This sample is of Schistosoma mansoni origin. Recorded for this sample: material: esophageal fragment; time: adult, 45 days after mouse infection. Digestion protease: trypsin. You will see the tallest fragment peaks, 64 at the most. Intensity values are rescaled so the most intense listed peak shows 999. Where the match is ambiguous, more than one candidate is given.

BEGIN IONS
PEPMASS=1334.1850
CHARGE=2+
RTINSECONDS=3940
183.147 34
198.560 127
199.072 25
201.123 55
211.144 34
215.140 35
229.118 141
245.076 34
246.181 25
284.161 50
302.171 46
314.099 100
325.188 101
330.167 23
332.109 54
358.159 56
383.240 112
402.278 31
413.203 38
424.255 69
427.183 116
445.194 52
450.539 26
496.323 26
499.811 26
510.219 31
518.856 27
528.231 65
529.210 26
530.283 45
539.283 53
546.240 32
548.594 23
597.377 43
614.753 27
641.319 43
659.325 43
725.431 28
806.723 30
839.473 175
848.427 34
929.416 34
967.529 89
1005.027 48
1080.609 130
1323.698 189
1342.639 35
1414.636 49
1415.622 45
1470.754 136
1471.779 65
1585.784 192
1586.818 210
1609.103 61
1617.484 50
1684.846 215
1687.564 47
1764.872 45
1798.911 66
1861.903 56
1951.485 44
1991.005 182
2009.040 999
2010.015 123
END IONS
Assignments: 246.181 (y2 +VK) | 383.240 (y3 +H) | 496.323 (y4 +L) | 597.377 (y5 +T) | 725.431 (y6 +Q) | 839.473 (y7 +N) | 967.529 (y8 +Q) | 1080.609 (y9 +L) | 1323.698 (y11 +NE) | 1470.754 (y12 +F) | 1585.784 (y13 +D) | 1684.846 (y14 +V) | 1798.911 (y15 +N) | 2009.040 (y17 +PI) | 1005.027 (y17^2+) | 229.118 (b2 +LD) | 358.159 (b3 +E) | 445.194 (b4 +S) | 659.325 (b6 +LT) | 1991.005 (y17-18) | 427.183 (b4-18) | 641.319 (b6-18) | 201.123 (a2) | 330.167 (a3) | 183.147 (int PI-28) | 211.144 (int PI) | 215.140 (int LT) | 245.076 (int DE) | 284.161 (int SLT-18) | 302.171 (int SLT) | 314.099 (int DES-18) | 325.188 (int PIN) | 332.109 (int DES) | 424.255 (int PINV) | 539.283 (int PINVD)
Match: LDESLTPINVDFNELQNQTLHVK - 75% / LDESTLPINVDFNELQNQTLHVK - 20%
These differ by one swap of neighbours.
Neutral mass: 2666.355 Da